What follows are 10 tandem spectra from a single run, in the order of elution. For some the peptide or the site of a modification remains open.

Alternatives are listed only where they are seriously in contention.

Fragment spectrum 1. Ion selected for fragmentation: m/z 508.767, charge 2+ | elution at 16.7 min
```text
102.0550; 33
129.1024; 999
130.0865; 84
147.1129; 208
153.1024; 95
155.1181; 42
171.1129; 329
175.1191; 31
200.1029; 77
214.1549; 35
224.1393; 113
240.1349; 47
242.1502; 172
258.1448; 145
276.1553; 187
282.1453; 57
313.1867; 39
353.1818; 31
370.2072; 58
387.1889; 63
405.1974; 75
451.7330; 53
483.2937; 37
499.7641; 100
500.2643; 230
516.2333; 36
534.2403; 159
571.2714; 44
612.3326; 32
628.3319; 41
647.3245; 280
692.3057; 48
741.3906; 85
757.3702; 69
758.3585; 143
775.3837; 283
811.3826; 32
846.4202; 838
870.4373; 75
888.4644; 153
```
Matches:
#1 (ac)-KAQIEEEK [90%]
Chemical formula: C43H73N11O17 | Monoisotopic mass: 1015.5186 Da | Observed mass: 1015.519 Da
Peak labels: 102.0550 (imm E), 129.1024 (y1-H2O), 130.0865 (y1-NH3), 147.1129 (y1), 171.1129 (b1), 200.1029 (internal AQ), 214.1549 (a2), 224.1393 (b2-H2O), 242.1502 (b2), 258.1448 (y2-H2O), 276.1553 (y2), 313.1867 (internal AQI), 353.1818 (b3-NH3), 370.2072 (b3), 387.1889 (y3-H2O), 405.1974 (y3), 483.2937 (b4), 499.7641 (prec-H2O++), 516.2333 (y4-H2O), 534.2403 (y4), 612.3326 (b5), 647.3245 (y5), 757.3702 (y6-H2O), 758.3585 (y6-NH3), 775.3837 (y6), 846.4202 (y7)

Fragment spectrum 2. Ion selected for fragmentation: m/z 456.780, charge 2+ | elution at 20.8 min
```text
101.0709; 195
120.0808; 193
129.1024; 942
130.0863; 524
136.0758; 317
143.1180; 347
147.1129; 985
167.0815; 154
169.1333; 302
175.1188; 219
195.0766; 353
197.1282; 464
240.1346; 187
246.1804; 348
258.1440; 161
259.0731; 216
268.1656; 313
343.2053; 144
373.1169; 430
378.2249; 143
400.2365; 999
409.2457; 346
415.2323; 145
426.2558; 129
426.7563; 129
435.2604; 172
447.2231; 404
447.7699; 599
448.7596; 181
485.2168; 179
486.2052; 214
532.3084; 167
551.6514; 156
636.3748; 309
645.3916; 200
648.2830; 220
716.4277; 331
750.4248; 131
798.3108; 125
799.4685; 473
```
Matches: no peptide assigned
Observed mass: 911.545 Da

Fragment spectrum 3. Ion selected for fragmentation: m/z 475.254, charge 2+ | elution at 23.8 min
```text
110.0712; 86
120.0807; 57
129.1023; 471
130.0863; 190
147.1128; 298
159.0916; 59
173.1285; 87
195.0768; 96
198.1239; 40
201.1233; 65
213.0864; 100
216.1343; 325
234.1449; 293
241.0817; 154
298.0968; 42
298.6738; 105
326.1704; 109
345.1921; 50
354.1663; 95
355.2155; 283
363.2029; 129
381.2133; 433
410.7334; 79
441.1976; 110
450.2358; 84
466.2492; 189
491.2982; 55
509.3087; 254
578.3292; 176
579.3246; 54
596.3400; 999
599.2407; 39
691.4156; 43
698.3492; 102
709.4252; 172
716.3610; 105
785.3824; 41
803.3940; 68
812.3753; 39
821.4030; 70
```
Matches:
#1 EE(-h2o)ISKFSK [70%]
#2 E(-h2o)EISKFSK [15%]
Observed mass: 948.493 Da
Peak labels under the best match: 120.0807 (imm F), 129.1023 (y1-H2O), 130.0863 (y1-NH3), 147.1128 (y1), 173.1285 (internal IS-CO), 201.1233 (internal IS), 213.0864 (a2), 216.1343 (y2-H2O), 234.1449 (y2), 241.0817 (b2), 298.6738 (y5++), 326.1704 (a3), 354.1663 (b3), 355.2155 (y6++), 363.2029 (y3-H2O), 381.2133 (y3), 410.7334 (y7++), 441.1976 (b4), 450.2358 (internal SKFS), 466.2492 (prec-H2O++), 491.2982 (y4-H2O), 509.3087 (y4), 578.3292 (y5-H2O), 596.3400 (y5), 691.4156 (y6-H2O), 698.3492 (b6-H2O), 709.4252 (y6), 716.3610 (b6), 785.3824 (b7-H2O), 803.3940 (b7)

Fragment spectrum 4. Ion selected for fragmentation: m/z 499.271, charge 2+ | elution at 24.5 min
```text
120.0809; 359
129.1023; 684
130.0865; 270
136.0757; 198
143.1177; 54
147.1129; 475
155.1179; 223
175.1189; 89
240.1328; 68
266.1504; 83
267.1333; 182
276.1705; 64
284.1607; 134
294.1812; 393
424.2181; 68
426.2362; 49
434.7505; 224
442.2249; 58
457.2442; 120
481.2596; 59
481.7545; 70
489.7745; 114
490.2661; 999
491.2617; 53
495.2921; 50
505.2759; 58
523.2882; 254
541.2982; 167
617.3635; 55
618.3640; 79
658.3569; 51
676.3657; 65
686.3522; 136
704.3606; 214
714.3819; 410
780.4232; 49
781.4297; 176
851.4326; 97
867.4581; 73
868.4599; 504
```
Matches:
#1 (+26)-EKGTVYFK [85%]
Monoisotopic mass: 996.5280 Da | Observed mass: 996.527 Da
Peak labels: 120.0809 (imm F), 129.1023 (y1-H2O), 130.0865 (y1-NH3), 136.0757 (imm Y), 147.1129 (y1), 266.1504 (b2-H2O), 267.1333 (b2-NH3), 276.1705 (y2-H2O), 284.1607 (b2), 294.1812 (y2), 424.2181 (b4-H2O), 442.2249 (b4), 457.2442 (y3), 490.2661 (prec-H2O++), 523.2882 (b5-H2O), 541.2982 (b5), 676.3657 (a6), 686.3522 (b6-H2O), 704.3606 (b6), 714.3819 (y6), 851.4326 (b7)

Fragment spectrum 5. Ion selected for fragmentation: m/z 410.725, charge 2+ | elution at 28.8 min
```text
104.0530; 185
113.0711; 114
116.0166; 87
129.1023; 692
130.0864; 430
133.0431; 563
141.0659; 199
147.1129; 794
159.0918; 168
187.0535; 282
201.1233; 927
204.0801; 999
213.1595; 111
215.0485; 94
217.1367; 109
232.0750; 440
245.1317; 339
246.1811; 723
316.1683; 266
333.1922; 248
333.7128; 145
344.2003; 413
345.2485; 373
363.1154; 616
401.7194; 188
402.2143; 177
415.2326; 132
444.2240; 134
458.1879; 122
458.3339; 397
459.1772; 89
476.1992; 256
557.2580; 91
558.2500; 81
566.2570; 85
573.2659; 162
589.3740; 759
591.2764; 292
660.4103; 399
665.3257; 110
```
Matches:
#1 C(cam)AMLVVK [99%]
Chemical formula: C35H65N9O9S2 | Monoisotopic mass: 819.4347 Da | Observed mass: 819.435 Da | Cleavage: one end was not made by the enzyme
Peak labels: 104.0530 (imm M), 129.1023 (y1-H2O), 130.0864 (y1-NH3), 133.0431 (a1), 147.1129 (y1), 204.0801 (a2), 213.1595 (internal LV), 217.1367 (internal ML-CO), 232.0750 (b2), 245.1317 (internal ML), 246.1811 (y2), 316.1683 (internal AML), 344.2003 (internal MLV), 345.2485 (y3), 363.1154 (b3), 401.7194 (prec-H2O++), 402.2143 (prec-NH3++), 458.1879 (b4-H2O), 458.3339 (y4), 476.1992 (b4), 557.2580 (b5-H2O), 589.3740 (y5), 660.4103 (y6)

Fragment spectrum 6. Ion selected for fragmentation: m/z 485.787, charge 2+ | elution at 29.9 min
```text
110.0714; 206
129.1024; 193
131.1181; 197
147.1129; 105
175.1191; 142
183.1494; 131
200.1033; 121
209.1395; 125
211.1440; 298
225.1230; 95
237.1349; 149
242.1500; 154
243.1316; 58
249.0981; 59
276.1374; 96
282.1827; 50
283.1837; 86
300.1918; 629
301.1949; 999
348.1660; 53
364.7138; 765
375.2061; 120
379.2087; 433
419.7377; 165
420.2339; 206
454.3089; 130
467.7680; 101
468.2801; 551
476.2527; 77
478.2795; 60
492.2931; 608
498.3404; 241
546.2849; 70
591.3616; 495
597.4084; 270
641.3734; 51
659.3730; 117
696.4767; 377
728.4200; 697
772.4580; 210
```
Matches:
#1 LQHVLGFR via the M+1 peak [98%]
Chemical formula: C45H72N14O10 | Monoisotopic mass: 968.5556 Da | Observed mass: 969.559 Da (M+1 peak)
Peak labels: 110.0714 (imm H), 175.1191 (y1), 225.1230 (b2-NH3), 242.1500 (b2), 364.7138 (y6++), 379.2087 (b3), 420.2339 (y7-NH3++), 478.2795 (b4), 492.2931 (y4), 591.3616 (b5), 728.4200 (y6)

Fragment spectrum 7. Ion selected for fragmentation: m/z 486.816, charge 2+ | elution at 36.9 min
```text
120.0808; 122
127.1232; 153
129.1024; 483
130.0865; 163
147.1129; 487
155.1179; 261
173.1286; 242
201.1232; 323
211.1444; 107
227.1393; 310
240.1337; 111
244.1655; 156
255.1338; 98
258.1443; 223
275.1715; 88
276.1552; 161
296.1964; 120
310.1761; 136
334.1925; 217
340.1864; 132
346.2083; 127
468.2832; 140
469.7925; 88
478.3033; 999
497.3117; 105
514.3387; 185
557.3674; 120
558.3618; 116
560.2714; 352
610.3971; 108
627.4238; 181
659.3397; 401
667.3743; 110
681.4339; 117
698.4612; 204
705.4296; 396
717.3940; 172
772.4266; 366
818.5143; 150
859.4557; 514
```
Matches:
#1 (+26)-KLFVIAQK [90%]
Monoisotopic mass: 971.6168 Da | Observed mass: 971.617 Da
Peak labels: 120.0808 (imm F), 127.1232 (a1), 129.1024 (y1-H2O), 130.0865 (y1-NH3), 147.1129 (y1), 155.1179 (b1), 258.1443 (y2-NH3), 275.1715 (y2), 346.2083 (y3), 478.3033 (prec-NH3++), 497.3117 (b4-NH3), 514.3387 (b4), 558.3618 (y5), 610.3971 (b5-NH3), 627.4238 (b5), 681.4339 (b6-NH3), 698.4612 (b6), 705.4296 (y6), 818.5143 (y7)

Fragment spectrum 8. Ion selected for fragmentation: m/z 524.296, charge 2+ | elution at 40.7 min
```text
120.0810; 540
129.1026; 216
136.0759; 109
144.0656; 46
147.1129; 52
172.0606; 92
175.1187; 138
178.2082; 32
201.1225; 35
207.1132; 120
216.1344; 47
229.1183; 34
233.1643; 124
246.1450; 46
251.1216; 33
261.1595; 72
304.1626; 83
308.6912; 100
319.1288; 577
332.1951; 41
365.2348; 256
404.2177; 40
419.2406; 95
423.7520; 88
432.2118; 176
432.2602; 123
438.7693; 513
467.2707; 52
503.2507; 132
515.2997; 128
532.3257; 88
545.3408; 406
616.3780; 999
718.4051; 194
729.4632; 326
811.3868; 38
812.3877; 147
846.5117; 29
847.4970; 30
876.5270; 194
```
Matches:
#1 (ac)-EFLALKER [90%]
Chemical formula: C48H78N12O14 | Monoisotopic mass: 1046.5760 Da | Observed mass: 1046.577 Da
Peak labels: 120.0810 (imm F), 144.0656 (a1), 172.0606 (b1), 175.1187 (y1), 233.1643 (internal FL-CO), 261.1595 (internal FL), 304.1626 (y2), 308.6912 (y5++), 319.1288 (b2), 332.1951 (internal FLA), 365.2348 (y6++), 404.2177 (a3), 432.2118 (b3), 432.2602 (y3), 438.7693 (y7++), 503.2507 (b4), 545.3408 (y4), 616.3780 (y5), 729.4632 (y6), 876.5270 (y7)

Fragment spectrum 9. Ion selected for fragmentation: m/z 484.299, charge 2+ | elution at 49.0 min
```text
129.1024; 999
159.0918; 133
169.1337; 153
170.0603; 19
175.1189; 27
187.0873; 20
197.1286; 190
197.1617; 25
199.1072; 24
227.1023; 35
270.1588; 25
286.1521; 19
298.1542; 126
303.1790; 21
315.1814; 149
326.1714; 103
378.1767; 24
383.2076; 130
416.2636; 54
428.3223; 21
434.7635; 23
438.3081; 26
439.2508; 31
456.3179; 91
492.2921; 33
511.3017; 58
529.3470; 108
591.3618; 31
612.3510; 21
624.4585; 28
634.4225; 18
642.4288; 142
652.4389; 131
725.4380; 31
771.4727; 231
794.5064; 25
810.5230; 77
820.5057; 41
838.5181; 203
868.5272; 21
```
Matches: no peptide assigned
Observed mass: 966.583 Da

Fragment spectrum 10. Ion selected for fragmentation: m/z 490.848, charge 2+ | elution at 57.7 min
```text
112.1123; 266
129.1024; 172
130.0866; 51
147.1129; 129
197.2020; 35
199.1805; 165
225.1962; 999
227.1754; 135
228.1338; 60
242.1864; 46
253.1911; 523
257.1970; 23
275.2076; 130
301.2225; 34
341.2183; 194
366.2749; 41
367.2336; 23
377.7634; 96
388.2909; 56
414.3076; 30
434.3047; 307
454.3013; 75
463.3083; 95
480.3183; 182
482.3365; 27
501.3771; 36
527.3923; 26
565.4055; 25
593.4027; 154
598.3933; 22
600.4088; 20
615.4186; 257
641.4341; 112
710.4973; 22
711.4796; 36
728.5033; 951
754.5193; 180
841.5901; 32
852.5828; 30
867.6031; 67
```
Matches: unidentified
Observed mass: 979.681 Da

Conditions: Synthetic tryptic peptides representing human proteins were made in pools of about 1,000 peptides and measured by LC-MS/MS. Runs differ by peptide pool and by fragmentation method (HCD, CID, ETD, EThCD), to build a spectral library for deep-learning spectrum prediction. Conditions of this sample: run type: standard; material: synthetic tryptic peptide pool. MS2 spectra: HCD, acquired on Orbitrap Fusion ETD. The peptides are synthetic standards.